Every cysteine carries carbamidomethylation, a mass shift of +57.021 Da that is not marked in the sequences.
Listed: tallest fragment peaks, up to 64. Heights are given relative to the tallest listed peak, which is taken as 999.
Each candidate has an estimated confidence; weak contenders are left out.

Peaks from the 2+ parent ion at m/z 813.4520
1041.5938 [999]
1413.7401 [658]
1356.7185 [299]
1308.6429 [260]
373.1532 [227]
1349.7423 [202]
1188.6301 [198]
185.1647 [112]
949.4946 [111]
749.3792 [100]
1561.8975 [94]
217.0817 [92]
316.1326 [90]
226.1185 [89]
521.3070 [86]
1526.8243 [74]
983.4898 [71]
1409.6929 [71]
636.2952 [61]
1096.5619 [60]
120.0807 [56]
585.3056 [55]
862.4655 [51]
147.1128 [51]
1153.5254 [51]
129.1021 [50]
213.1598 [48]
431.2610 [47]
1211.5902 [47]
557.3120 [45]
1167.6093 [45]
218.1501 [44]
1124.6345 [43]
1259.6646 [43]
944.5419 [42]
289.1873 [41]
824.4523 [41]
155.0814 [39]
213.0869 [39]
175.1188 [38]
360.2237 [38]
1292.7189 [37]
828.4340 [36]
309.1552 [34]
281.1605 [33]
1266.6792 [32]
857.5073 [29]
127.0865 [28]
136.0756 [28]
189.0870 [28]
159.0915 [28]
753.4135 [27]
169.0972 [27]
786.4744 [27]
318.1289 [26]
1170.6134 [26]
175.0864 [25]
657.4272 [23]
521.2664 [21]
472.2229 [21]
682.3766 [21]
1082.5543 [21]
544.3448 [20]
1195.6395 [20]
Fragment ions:
127.0865	int GP-CO
129.1021	y1-H2O
147.1128	y1
155.0814	int GP
169.0972	int PA
185.1647	a2
213.1598	b2
218.1501	y2
226.1185	int GPA
289.1873	y3
316.1326	int PAM(ox)
360.2237	y4
373.1532	int GPAM(ox)
431.2610	y5
521.3070	b6-CH4SO
544.3448	y6
557.3120	a6
585.3056	b6
657.4272	y7
786.4744	y8
857.5073	y9
944.5419	y10
1041.5938	y11
1082.5543	b11
1124.6345	y12-CH4SO
1170.6134	y12-H2O
1188.6301	y12
1195.6395	b12
1259.6646	y13
1266.6792	b13
1292.7189	y14-CH4SO
1349.7423	y15-CH4SO
1356.7185	y14
1413.7401	y15
1526.8243	y16
Shortlist:
1. VIGPAM(ox)PSAELLAAAAK | high, 99%
Formula: C72H124N18O22S
Calculated mass: 1624.8858 Da
Error: +2.2 ppm
Explained intensity: 71%
Bond coverage: 16 of 16
Measured neutral mass: 1624.889 Da

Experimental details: Sample origin: Nicotiana benthamiana. Experimental condition: material: leaf nuclear fractions and isolated Cajal bodies; extract: fluorescence-activated sorted nuclei and particles, crosslink reversed; method: label-free, Orbitrap Exploris 480, top20 HCD; pooled peak list. Enzyme: trypsin. Fragments with a clear isotope pattern were recalculated as singly charged ions.